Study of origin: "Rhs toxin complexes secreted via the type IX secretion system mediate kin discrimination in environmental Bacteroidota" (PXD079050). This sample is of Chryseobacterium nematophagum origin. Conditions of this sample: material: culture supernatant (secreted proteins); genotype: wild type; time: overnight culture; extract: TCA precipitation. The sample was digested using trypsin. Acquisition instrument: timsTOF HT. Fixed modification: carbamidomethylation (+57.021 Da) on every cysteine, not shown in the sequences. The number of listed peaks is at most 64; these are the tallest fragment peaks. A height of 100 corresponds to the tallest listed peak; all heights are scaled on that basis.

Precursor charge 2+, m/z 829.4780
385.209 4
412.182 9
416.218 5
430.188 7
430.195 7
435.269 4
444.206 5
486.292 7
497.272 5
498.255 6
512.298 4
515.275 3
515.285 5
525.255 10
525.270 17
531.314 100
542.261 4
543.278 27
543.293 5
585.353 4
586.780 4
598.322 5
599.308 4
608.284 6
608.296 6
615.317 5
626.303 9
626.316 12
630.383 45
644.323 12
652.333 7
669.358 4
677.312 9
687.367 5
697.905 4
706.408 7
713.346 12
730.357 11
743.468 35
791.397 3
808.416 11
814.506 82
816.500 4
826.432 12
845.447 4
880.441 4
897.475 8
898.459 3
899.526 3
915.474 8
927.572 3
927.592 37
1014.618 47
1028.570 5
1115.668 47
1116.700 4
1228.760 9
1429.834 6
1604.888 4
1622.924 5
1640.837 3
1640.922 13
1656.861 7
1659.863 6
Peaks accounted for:
* 531.31 = y5
* 630.38 = y6
* 743.47 = y7
* 814.51 = y8
* 927.59 = y9
* 1014.62 = y10
* 1115.67 = y11
* 1228.76 = y12
* 1429.83 = y14
* 430.20 = b4
* 543.28 = b5
* 644.32 = b6
* 915.47 = b9
* 1028.57 = b10
* 706.41 = y14-18^2
* 412.18 = b4-18
* 525.27 = b5-18
* 626.32 = b6-18
* 713.35 = b7-18
* 826.43 = b8-18
* 897.48 = b9-18
* 898.46 = b9-17
* 515.29 = a5
* 385.21 = internal PSVT
* 416.22 = internal SNLT
Interpretation: EVSNLTSIAIVPSVTK (0.99)
Mass error: +7.0 ppm; Bonds covered: 9 of 15; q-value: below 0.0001; Protein: T9SS C-terminal target domain-containing protein (D1632_02840, A0A3M7LHX8); Location: 629-644; Residues the ladder does not order: E1-V2, S3-N4, P12-K16